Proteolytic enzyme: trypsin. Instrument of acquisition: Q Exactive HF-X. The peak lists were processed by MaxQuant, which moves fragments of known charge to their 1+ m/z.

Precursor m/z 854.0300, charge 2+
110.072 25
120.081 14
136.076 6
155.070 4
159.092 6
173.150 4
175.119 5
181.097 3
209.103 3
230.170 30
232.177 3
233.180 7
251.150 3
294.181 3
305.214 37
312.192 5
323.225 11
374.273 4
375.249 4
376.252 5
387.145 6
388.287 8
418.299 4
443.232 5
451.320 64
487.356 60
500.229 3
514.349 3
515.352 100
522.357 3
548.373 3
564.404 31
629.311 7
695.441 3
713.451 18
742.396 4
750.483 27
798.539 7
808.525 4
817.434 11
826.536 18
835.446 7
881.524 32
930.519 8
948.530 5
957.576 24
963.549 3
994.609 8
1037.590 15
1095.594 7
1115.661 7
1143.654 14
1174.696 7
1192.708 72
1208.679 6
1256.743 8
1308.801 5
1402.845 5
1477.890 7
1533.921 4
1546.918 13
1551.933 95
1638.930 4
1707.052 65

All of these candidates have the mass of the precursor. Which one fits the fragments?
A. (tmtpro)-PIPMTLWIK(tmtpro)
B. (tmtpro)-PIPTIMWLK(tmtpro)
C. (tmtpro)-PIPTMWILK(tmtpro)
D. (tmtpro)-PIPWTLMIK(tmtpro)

B fits best. The counts of b and y ions that match are 8 for A, 12 for B, 8 for C and 8 for D.

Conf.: near certain
Assigned peaks:
- 451.320: y1
- 564.404: y2
- 750.483: y3
- 881.524: y4
- 994.609: y5
- 1192.708: y7
- 515.352: b2
- 713.451: b4
- 826.536: b5
- 957.576: b6
- 1143.654: b7
- 1256.743: b8
- 1174.696: y7-H2O
- 695.441: b4-H2O
- 808.525: b5-H2O
- 374.273: a1
- 487.356: a2
- 798.539: a5
- 1115.661: a7
- 1707.052: p
- 294.181: IPT-H2O internal
- 312.192: IPT internal
- 443.232: PTIM internal
- 629.311: PTIMW internal
- 742.396: PTIMWL internal
- 159.092: imm(W)
- 305.214: tag ion